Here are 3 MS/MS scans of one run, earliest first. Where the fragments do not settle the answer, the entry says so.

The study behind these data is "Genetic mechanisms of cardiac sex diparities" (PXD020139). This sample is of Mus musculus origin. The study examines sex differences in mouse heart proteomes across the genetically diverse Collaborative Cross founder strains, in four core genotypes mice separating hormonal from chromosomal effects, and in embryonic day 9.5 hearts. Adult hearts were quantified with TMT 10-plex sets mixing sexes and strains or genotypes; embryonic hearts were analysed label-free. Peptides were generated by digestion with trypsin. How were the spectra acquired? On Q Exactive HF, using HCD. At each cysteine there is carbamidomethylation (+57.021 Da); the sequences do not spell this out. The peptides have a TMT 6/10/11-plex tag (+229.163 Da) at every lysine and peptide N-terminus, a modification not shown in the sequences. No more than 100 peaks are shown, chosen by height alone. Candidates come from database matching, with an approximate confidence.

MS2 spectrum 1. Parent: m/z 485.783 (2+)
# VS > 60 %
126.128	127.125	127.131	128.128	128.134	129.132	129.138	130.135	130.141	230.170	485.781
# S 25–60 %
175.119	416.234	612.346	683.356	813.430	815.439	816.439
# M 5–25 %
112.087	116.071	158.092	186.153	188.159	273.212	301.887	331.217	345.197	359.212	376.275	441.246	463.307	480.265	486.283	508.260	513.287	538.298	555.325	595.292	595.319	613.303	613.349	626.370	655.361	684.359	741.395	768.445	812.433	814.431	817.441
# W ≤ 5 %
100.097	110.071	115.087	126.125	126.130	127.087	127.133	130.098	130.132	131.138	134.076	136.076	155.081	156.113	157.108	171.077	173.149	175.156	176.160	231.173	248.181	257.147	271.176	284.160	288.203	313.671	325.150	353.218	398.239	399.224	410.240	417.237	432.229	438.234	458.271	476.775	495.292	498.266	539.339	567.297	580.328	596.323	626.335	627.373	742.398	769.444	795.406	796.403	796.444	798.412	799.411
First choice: no peptide assigned
Observed mass: 969.551 Da

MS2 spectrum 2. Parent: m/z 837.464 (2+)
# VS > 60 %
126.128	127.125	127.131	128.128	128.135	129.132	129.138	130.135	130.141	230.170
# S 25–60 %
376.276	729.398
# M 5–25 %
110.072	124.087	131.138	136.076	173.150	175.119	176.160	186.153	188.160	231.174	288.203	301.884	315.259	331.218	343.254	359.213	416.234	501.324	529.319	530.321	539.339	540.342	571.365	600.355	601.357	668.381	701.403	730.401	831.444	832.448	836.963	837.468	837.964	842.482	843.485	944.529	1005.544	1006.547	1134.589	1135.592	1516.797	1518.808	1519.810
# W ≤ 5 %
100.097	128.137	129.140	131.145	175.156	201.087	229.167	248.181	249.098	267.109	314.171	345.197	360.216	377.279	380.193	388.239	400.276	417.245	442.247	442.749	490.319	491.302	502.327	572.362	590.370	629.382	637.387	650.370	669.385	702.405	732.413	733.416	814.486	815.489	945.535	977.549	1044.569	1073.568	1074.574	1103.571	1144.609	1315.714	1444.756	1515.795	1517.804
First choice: EGLAELYEYK with an M+1 precursor
Confidence in the match: 0.90
Other candidates: none
Mods: only the fixed ones | Molecular formula: C72[13C]8H123N13[15N]2O23 | Calculated mass: 1671.9125 Da | Matched intensity: 87% | Observed mass: 1672.913 Da (M+1 peak)
Peaks accounted for: [(126.13, "reporter ion"), (127.13, "reporter ion"), (127.13, "reporter ion"), (128.13, "reporter ion"), (128.14, "reporter ion"), (128.14, "reporter ion"), (129.13, "reporter ion"), (129.14, "reporter ion"), (129.14, "reporter ion"), (130.14, "reporter ion"), (130.14, "reporter ion"), (131.14, "reporter ion"), (131.15, "reporter ion"), (136.08, "Y immonium"), (201.09, "internal AE"), (230.17, "tag ion"), (231.17, "tag ion iso1"), (314.17, "internal LAE"), (331.22, "a1+"), (359.21, "b1+"), (360.22, "b1+ iso1"), (376.28, "y1+"), (377.28, "y1+ iso1"), (388.24, "a2+"), (416.23, "b2+"), (501.32, "a3+"), (502.33, "a3+ iso1"), (529.32, "b3+"), (530.32, "b3+ iso1"), (539.34, "y2+"), (540.34, "y2+ iso1"), (572.36, "a4+"), (600.36, "b4+"), (601.36, "b4+ iso1"), (650.37, "y3-H2O+"), (668.38, "y3+"), (669.39, "y3+ iso1"), (701.40, "a5+"), (702.41, "a5+ iso1"), (729.40, "b5+"), (730.40, "b5+ iso1"), (814.49, "a6+"), (815.49, "a6+ iso1"), (831.44, "y4+"), (832.45, "y4+ iso1"), (836.96, "p++"), (837.47, "p++ iso1"), (837.96, "p++ iso2"), (842.48, "b6+"), (843.49, "b6+ iso1"), (944.53, "y5+"), (945.54, "y5+ iso1"), (977.55, "a7+"), (1005.54, "b7+"), (1006.55, "b7+ iso1"), (1073.57, "y6+"), (1074.57, "y6+ iso1"), (1134.59, "b8+"), (1135.59, "b8+ iso1"), (1144.61, "y7+")]

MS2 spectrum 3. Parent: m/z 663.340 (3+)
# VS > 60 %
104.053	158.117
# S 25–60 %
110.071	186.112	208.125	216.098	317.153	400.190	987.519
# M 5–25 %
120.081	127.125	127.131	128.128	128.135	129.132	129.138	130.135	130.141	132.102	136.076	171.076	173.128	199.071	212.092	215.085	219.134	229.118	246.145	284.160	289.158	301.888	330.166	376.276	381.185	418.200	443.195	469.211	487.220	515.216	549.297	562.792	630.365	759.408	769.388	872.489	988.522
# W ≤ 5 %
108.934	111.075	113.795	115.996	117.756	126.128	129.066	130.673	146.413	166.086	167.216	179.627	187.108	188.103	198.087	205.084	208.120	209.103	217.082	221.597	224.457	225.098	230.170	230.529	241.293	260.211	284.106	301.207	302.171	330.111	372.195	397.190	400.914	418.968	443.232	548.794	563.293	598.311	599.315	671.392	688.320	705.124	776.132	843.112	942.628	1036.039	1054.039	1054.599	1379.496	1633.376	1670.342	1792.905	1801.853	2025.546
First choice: no reliable match
Observed mass: 1986.998 Da